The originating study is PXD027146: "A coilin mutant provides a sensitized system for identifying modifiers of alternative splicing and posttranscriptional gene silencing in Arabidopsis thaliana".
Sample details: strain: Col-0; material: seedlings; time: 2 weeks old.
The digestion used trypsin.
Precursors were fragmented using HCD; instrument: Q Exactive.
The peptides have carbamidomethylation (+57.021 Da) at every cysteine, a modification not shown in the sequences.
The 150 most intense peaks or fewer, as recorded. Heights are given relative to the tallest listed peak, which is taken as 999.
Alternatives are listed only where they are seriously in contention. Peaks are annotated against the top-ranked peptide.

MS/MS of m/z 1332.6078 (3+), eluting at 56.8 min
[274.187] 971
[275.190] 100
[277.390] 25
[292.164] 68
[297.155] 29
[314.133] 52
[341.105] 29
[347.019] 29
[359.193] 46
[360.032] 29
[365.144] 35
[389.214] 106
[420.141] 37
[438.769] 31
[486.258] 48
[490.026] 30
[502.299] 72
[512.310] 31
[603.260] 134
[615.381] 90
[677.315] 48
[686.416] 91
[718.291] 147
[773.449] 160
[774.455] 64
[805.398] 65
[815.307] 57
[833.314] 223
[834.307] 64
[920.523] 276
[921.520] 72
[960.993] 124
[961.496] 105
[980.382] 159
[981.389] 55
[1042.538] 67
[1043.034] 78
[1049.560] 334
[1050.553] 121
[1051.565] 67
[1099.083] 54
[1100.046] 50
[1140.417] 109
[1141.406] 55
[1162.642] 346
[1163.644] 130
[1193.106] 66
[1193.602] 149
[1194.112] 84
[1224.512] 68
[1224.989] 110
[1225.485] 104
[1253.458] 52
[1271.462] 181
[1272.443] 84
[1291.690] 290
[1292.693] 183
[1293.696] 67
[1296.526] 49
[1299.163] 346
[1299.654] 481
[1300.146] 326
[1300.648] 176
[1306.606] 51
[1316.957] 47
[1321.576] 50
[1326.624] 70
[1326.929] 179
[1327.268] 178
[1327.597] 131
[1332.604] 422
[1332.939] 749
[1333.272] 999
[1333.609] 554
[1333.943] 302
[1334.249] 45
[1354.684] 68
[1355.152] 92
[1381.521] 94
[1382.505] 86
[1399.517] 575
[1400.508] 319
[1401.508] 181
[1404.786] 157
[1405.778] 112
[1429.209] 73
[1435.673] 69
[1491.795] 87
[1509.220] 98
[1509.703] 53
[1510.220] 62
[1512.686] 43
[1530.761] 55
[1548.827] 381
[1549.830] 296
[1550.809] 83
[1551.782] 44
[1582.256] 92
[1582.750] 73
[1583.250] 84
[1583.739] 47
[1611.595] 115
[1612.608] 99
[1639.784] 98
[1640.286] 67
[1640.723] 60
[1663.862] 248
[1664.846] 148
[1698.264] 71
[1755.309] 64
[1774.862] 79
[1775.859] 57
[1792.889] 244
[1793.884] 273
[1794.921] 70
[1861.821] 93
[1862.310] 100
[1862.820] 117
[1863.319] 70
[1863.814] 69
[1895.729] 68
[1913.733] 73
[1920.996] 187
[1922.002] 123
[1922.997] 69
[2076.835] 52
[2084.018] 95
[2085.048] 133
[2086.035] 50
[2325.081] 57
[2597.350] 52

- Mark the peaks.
  274.187,y2 +VR
389.214,y3 +D
502.299,y4 +L
615.381,y5 +L
686.416,y6 +A
773.449,y7 +S
920.523,y8 +F
1049.560,y9 +E
1162.642,y10 +I
1291.690,y11 +E
1404.786,y12 +L
1491.795,y13 +S
1548.827,y14 +G
1663.862,y15 +D
1792.889,y16 +E
1920.996,y17 +K
960.993,y17++
2084.018,y18 +Y
1042.538,y18++
1099.083,y19++ +L
1193.106,y21++ +TS
2597.350,y23 +PD
1299.163,y23++
1582.256,y27++
1639.784,y28++ +D
359.193,b3 +KTE
603.260,b5 +ED
718.291,b6 +D
833.314,b7 +D
980.382,b8 +F
1140.417,b9 +C
1271.462,b10 +M
1399.517,b11 +Q
1611.595,b13 +PD
1224.512,b20++
1296.526,b22++ +GS
1861.821,b32++
1774.862,y16-H2O
1354.684,y24-NH3++
815.307,b7-H2O
1253.458,b10-H2O
1381.521,b11-H2O
1382.505,b11-NH3
1895.729,b16-NH3
1326.624,p-H2O+++
1326.929,p-NH3+++
1332.604,p+++
292.164,YK internal
314.133,PDT internal
420.141,CMQ internal
677.315,PDTSLY internal
275.190,y2 isotope
774.455,y7 isotope
921.520,y8 isotope
961.496,y17++ isotope
981.389,b8 isotope
1043.034,y18++ isotope
1163.644,y10 isotope
1193.602,y21++ isotope
1194.112,y21++ 2nd isotope
1292.693,y11 isotope
1293.696,y11 2nd isotope
1299.654,y23++ isotope
1300.146,y23++ 2nd isotope
1300.648,y23++ 3rd isotope
1327.268,p-NH3+++ isotope
1327.597,p-NH3+++ 2nd isotope
1332.939,p+++ isotope
1333.272,p+++ 2nd isotope
1333.609,p+++ 3rd isotope
1405.778,y12 isotope
1549.830,y14 isotope
1582.750,y27++ isotope
1583.250,y27++ 2nd isotope
1583.739,y27++ 3rd isotope
1612.608,b13 isotope
1640.286,y28++ isotope
1775.859,y16-H2O isotope
1793.884,y16 isotope
1862.310,b32++ isotope
1862.820,b32++ 2nd isotope
1863.319,b32++ 3rd isotope
1922.002,y17 isotope
1922.997,y17 2nd isotope

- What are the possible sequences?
  KTEEDDDFCMQPDTSLYKEDGSLEIEFSALLDVR
Certainty: 0.99

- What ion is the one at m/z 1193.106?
  For m/z 1193.106, the assignment is y21++: the last 21 residues (TSLYKEDGSLEIEFSALLDVR), charge 2+.